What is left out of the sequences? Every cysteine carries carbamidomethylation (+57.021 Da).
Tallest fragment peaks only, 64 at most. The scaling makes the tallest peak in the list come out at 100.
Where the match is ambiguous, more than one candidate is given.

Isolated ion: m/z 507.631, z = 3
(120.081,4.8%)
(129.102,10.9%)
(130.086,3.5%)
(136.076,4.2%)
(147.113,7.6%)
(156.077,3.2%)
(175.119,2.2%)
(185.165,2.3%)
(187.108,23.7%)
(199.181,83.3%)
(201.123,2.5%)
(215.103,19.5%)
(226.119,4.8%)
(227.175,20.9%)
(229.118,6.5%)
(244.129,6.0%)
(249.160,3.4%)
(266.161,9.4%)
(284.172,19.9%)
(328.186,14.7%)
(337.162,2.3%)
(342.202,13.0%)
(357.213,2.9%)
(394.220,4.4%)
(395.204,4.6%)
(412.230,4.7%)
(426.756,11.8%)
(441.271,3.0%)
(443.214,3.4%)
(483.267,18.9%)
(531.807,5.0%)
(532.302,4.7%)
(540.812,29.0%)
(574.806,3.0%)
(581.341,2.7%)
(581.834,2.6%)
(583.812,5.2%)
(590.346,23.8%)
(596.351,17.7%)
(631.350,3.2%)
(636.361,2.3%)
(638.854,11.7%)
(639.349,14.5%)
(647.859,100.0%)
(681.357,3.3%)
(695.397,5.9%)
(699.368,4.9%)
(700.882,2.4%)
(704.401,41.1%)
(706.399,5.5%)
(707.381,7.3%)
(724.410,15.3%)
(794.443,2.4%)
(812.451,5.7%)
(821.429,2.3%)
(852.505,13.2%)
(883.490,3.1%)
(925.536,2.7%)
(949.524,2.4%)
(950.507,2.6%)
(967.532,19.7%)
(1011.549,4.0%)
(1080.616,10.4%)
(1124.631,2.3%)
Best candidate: LLDVLDKQLAQHK
Match confidence: very strong
Formula: C68H117N19O20
Bond coverage: 12 of 12
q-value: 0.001
From protein: Disulfide-bond oxidoreductase YghU (yghU, Q46845)
Residues: 186-198
Order taken from the database: none
Peaks accounted for:
| m/z | ion |
|---|---|
| 647.859 | y11++ |
| 199.181 | a2 |
| 704.401 | y12++ |
| 540.812 | y9++ |
| 590.346 | y10++ |
| 187.108 | int DV-CO |
| 227.175 | b2 |
| 284.172 | y2 |
| 967.532 | y8 |
| 215.103 | int DV |
| 483.267 | y4 |
| 596.351 | y5 |
| 724.410 | y6 |
| 328.186 | int LDV |
| 639.349 | y11-NH3++ |
| 852.505 | y7 |
| 342.202 | b3 |
| 426.756 | y7++ |
| 638.854 | y11-H2O++ |
| 129.102 | y1-H2O |
| 1080.616 | y9 |
| 266.161 | y2-H2O |
| 147.113 | y1 |
| 707.381 | y6-NH3 |
| 229.118 | int LD |
| 244.129 | int DK |
| 695.397 | y12-H2O++ |
| 531.807 | y9-H2O++ |
| 412.230 | y3 |
| 532.302 | y9-NH3++ |
| 395.204 | y3-NH3 |
| 394.220 | y3-H2O |
| 130.086 | y1-NH3 |
| 443.214 | int DVLD |
| 441.271 | b4 |
| 357.213 | int LDK |
| 581.341 | y10-H2O++ |
| 925.536 | b8 |
| 581.834 | y10-NH3++ |
| 950.507 | y8-NH3 |
| 201.123 | int LD-CO |
| 949.524 | y8-H2O |
| 337.162 | int AQH |

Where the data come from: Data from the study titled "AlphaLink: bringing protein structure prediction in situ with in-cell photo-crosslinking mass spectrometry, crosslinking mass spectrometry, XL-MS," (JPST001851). The analysed material came from Escherichia coli. Sample details: run type: fraction series; strain: K12; material: cells; treatment: photo-leucine labelling and in-cell UV crosslinking; dose: 0.75 mM photo-leucine; time: 22 h growth; medium: M9 minimal medium with 0.2% glucose; extract: membrane fraction, crosslinked peptides enriched by SCX and SEC; fraction: SCX20_SEC10. Peptides were produced with trypsin as the protease. Source instrument: Orbitrap Fusion Lumos.